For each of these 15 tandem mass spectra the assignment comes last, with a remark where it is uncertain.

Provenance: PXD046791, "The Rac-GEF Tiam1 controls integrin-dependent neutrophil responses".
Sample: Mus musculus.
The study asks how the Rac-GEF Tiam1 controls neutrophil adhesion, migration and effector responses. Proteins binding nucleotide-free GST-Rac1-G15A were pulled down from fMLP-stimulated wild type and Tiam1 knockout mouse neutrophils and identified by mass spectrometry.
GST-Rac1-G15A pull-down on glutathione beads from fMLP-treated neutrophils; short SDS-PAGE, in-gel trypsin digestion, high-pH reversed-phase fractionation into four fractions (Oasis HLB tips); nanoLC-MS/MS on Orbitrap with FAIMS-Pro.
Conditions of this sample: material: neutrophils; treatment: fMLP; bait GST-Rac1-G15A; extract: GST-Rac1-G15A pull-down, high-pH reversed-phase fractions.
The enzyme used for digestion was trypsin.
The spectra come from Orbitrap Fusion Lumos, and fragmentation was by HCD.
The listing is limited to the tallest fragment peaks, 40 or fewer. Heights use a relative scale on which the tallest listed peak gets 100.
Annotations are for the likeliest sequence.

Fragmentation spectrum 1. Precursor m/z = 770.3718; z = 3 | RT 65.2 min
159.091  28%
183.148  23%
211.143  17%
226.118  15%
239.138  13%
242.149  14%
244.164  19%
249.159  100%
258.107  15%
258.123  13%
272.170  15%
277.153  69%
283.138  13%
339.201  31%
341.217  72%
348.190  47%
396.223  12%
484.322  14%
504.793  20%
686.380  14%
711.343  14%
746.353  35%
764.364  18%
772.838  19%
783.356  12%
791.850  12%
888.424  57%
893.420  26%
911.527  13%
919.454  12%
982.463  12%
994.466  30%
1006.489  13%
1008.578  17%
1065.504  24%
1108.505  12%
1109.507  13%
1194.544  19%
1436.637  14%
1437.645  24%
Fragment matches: 159.091: imm W | 183.148: int. PL-CO | 211.143: int. PL | 242.149: int. LQ | 244.164: y2 | 249.159: a2 | 258.123: int. AW | 277.153: b2 | 339.201: int. PLQ | 341.217: y3 | 348.190: b3 | 396.223: int. PLQG | 746.353: y8-H2O | 764.364: y8 | 783.356: y15²⁺ | 888.424: y17²⁺ | 893.420: y9-H2O | 994.466: y10-H2O | 1065.504: y11-H2O | 1194.544: y12 | 1437.645: y14
Candidate: YIAWPLQGWQ[Ammonia-loss]ATFGGGDHPPK - speculative, 35%

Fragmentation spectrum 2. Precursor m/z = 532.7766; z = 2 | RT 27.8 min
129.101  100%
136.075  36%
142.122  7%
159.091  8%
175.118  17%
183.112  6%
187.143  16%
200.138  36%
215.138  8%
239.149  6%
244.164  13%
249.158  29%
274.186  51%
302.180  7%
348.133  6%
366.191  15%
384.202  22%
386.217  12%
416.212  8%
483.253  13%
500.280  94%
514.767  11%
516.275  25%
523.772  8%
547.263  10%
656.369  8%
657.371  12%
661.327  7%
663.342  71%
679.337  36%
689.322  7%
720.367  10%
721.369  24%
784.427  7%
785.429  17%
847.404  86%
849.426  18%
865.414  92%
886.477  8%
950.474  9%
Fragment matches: 136.075: imm Y | 159.091: imm W | 175.118: y1 | 183.112: b2-NH3 | 200.138: b2 | 274.186: y2 | 384.202: b3-H2O | 483.253: y4-NH3 | 500.280: y4 | 523.772: prec-H2O²⁺ | 547.263: b4-H2O | 663.342: y5 | 847.404: y6-H2O | 865.414: y6
Candidate: AKW[Oxidation]YPEVR - fair, 70%

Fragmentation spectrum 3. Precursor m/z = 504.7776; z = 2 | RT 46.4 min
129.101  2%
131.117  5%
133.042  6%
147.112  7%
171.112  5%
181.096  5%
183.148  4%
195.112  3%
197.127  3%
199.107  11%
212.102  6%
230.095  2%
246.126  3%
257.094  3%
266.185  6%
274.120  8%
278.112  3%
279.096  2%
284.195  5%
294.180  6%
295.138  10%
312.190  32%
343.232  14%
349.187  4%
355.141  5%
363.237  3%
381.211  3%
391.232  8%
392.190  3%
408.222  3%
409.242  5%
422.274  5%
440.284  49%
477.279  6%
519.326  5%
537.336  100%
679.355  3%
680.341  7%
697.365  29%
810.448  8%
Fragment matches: 129.101: y1-H2O | 133.042: imm C(cam) | 147.112: y1 | 171.112: a2 | 181.096: b2-H2O | 195.112: int. PP | 197.127: int. PV | 199.107: b2 | 246.126: int. LC[Carbamidomethyl]-CO | 274.120: int. LC[Carbamidomethyl] | 284.195: a3 | 294.180: b3-H2O | 312.190: b3 | 343.232: y3 | 349.187: y6²⁺ | 355.141: int. C[Carbamidomethyl]PP | 391.232: int. PPPV | 422.274: y4-H2O | 440.284: y4 | 537.336: y5 | 680.341: y6-NH3 | 697.365: y6 | 810.448: y7
Candidate: [Formyl]-AVLC[Carbamidomethyl]PPPVK - good, 90%
Mass error: -6.7 ppm
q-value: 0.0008

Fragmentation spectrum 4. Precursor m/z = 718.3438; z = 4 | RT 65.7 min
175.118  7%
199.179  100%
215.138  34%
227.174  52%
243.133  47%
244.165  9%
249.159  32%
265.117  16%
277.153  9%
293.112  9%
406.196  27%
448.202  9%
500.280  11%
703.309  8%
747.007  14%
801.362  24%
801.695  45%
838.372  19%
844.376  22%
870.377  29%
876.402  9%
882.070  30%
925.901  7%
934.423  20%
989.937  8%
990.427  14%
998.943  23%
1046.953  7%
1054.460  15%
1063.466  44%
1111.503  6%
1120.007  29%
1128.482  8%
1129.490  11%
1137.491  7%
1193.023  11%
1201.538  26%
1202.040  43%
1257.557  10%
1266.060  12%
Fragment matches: no ion series assigned
Candidate: unknown

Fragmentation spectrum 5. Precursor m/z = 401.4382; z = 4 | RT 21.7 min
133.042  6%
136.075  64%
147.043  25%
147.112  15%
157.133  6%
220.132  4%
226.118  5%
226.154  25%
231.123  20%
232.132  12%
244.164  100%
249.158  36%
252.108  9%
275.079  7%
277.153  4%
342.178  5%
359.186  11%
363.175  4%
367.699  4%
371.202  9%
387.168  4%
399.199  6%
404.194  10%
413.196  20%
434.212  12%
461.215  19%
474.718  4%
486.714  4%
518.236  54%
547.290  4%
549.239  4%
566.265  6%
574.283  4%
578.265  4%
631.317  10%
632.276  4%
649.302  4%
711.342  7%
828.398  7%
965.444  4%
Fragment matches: 133.042: imm C(cam) | 136.075: imm Y | 147.112: y1 | 226.154: y2-H2O | 244.164: y2 | 249.158: a2 | 275.079: int. GGC[Carbamidomethyl] | 277.153: b2 | 363.175: int. KHN[Ammonia-loss] | 387.168: y3-NH3 | 404.194: y3 | 413.196: b7²⁺ | 461.215: y4 | 486.714: b8²⁺ | 518.236: y5 | 574.283: b5-NH3 | 631.317: y6 | 711.342: b6-NH3
Candidate: YIADKHN[Ammonia-loss]M[Oxidation]LGGC[Carbamidomethyl]PK - tentative, 55%

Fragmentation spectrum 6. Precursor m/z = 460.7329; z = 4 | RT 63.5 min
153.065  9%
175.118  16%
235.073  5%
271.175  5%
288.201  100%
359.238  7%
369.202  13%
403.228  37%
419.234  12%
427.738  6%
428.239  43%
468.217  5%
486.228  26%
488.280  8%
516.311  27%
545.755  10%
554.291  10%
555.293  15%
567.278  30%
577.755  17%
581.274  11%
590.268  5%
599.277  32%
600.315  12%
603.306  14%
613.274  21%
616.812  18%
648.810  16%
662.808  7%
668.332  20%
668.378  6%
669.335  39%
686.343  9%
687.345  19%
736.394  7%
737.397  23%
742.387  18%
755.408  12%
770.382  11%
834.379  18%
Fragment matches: 175.118: y1 | 235.073: int. SM[Oxidation] | 271.175: y2-NH3 | 288.201: y2 | 403.228: y3 | 468.217: b4-H2O | 486.228: b4 | 516.311: y4 | 577.755: b10²⁺ | 613.274: b11²⁺ | 662.808: b12²⁺ | 668.332: b6-H2O | 669.335: y12-NH3²⁺ | 686.343: b6
Candidate: ERAEISM[Oxidation]LEGAVLDIR with a sodium ion in place of a proton (+21.982 Da) (unlocalised) - good, 90%
Source protein: Glutathione S-transferase class-mu 26 kDa isozyme (P08515)
Protein's organism: Schistosoma japonicum

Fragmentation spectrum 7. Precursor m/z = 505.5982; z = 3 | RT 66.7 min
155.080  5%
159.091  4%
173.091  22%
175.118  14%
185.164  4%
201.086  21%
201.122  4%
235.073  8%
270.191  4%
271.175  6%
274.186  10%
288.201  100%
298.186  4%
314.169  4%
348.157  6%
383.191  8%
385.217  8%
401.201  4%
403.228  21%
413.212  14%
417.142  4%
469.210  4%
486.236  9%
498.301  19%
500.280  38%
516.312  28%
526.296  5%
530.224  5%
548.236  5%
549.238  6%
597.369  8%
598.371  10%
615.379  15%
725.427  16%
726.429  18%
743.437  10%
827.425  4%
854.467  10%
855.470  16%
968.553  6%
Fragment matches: no ion series assigned
Candidate: unknown

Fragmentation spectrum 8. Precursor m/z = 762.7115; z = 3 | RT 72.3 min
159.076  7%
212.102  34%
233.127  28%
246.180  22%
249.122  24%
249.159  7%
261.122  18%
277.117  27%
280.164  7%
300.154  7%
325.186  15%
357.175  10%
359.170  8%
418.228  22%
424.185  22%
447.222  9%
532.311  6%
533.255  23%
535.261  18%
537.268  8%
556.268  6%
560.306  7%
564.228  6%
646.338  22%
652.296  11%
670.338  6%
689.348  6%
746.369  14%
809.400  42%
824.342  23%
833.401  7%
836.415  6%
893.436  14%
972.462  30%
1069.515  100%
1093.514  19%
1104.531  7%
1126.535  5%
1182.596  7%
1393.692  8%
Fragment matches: no ion series assigned
Candidate: not identified

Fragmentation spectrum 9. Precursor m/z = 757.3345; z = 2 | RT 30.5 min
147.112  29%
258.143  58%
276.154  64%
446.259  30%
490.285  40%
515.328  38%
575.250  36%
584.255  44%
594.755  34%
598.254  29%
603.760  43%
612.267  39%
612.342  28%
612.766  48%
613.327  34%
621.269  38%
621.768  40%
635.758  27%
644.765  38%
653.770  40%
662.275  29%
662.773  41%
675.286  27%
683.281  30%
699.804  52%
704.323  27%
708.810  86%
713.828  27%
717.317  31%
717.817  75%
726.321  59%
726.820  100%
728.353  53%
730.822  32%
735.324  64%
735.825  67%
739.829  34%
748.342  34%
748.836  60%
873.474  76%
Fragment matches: 147.112: y1 | 258.143: y2-H2O | 276.154: y2 | 490.285: y4 | 613.327: b5 | 728.353: b6
Candidate: LDLRDDKDTIEK and an iron(III) ion in place of three protons (+52.911 Da), position not fixed by the fragments - tentative, 40%

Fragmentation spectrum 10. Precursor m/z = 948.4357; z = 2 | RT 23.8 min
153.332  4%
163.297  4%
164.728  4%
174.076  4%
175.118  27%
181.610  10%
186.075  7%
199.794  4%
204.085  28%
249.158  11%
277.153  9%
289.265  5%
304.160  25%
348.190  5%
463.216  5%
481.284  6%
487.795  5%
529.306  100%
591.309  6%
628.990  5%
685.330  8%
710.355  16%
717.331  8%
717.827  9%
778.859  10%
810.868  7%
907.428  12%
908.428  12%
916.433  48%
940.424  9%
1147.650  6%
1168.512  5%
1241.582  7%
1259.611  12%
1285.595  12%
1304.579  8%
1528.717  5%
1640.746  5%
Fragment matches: 175.118: y1 | 249.158: a2 | 277.153: b2 | 304.160: y2 | 348.190: b3 | 463.216: b4 | 529.306: y4 | 591.309: b5 | 685.330: y12-CH4SO²⁺ | 710.355: b6-H2O | 717.331: y12²⁺ | 717.827: y12²⁺ iso1 | 907.428: y8 | 908.428: y8 iso1 | 916.433: prec-CH4SO²⁺ | 1528.717: b14-CH4SO
Candidate: YIADKHNM[Oxidation]LGGC[Trioxidation]PKER - good, 85%
Mass error: -5.1 ppm
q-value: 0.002
Source protein: Glutathione S-transferase class-mu 26 kDa isozyme (P08515)
Protein's organism: Schistosoma japonicum

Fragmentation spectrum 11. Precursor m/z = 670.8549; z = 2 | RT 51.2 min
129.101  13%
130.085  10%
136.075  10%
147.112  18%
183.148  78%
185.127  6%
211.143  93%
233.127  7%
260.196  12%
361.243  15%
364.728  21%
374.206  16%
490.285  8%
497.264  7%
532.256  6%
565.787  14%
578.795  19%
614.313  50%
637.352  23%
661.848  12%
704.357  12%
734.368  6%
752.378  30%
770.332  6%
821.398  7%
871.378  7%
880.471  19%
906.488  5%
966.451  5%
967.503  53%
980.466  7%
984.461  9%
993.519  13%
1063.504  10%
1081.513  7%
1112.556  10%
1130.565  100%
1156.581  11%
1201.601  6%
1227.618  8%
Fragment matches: 129.101: y1-H2O | 130.085: y1-NH3 | 136.075: imm Y | 147.112: y1 | 183.148: a2 | 211.143: b2 | 260.196: y2 | 361.243: y3 | 374.206: b3 | 490.285: y4 | 532.256: b9-H2O²⁺ | 565.787: y9²⁺ | 637.352: y5 | 661.848: prec-H2O²⁺ | 704.357: b6 | 734.368: y6-H2O | 752.378: y6 | 880.471: y7 | 967.503: y8 | 980.466: b8 | 1063.504: b9-H2O | 1081.513: b9 | 1112.556: y9-H2O | 1130.565: y9 | 1201.601: y10
Candidate: [Delta:H(2)C(2)]-IAYSKDFETLK - tentative, 55%

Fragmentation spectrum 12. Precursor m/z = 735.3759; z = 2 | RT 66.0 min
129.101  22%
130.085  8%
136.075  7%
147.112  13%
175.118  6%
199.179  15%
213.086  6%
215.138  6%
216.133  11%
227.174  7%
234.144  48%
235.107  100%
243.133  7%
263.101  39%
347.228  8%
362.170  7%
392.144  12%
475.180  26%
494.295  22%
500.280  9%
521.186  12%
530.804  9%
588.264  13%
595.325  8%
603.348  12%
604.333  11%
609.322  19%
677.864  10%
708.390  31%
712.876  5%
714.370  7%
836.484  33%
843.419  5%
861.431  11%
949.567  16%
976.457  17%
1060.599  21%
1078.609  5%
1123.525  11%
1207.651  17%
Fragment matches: 129.101: y1-H2O | 130.085: y1-NH3 | 147.112: y1 | 215.138: int. T[Formyl]L-CO | 216.133: y2-H2O | 234.144: y2 | 235.107: a2 | 243.133: int. T[Formyl]L | 263.101: b2 | 347.228: y3 | 362.170: int. VDF | 392.144: b3 | 494.295: y4 | 521.186: b4 | 530.804: y9-H2O²⁺ | 595.325: y10-H2O²⁺ | 604.333: y10²⁺ | 609.322: y5 | 677.864: y11²⁺ | 708.390: y6 | 836.484: y7 | 843.419: b7-H2O | 861.431: b7 | 949.567: y8 | 976.457: b8 | 1060.599: y9-H2O | 1078.609: y9 | 1123.525: b9 | 1207.651: y10
Candidate: DFET[Formyl]LKVDFLSK - good, 90%
Mass error: -5.2 ppm
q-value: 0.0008
Source protein: Glutathione S-transferase class-mu 26 kDa isozyme (P08515)
Protein's organism: Schistosoma japonicum

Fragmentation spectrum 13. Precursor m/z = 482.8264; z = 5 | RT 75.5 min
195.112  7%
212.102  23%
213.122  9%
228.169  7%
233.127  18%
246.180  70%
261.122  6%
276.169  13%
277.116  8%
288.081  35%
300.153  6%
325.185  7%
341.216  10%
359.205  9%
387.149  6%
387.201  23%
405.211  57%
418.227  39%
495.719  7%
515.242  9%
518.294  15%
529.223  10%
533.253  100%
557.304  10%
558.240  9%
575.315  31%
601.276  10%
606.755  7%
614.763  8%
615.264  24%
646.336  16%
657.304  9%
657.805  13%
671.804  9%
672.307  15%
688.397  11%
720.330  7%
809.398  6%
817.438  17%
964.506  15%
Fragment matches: no ion series assigned
Candidate: no peptide assigned

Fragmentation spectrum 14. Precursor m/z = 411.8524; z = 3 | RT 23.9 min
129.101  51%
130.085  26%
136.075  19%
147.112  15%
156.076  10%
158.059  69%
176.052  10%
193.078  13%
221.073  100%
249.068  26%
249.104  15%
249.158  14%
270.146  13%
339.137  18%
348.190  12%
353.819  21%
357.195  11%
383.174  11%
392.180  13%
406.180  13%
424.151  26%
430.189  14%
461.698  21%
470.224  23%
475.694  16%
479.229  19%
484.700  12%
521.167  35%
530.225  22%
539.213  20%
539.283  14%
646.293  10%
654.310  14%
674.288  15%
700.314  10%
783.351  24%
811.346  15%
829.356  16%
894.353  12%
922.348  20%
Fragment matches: no ion series assigned
Candidate: no confident match

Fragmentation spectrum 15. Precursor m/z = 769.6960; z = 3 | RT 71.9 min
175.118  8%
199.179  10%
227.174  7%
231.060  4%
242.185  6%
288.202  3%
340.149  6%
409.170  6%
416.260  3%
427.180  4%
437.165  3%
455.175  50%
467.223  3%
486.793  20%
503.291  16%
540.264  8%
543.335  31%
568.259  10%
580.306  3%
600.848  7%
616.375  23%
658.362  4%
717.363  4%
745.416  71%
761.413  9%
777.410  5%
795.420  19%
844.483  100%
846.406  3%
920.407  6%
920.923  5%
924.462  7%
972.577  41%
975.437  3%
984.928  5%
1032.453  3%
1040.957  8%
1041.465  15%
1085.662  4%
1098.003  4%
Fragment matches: 175.118: y1 | 199.179: a2 | 227.174: b2 | 467.223: y3 | 580.306: y4 | 717.363: y5 | 846.406: y6 | 1032.453: y15-NH3²⁺ | 1040.957: y15²⁺ | 1041.465: y15²⁺ iso1
Candidate: LLLEYLEEKYEEHLYER and a calcium ion in place of two protons (+37.947 Da), position not fixed by the fragments - tentative, 40%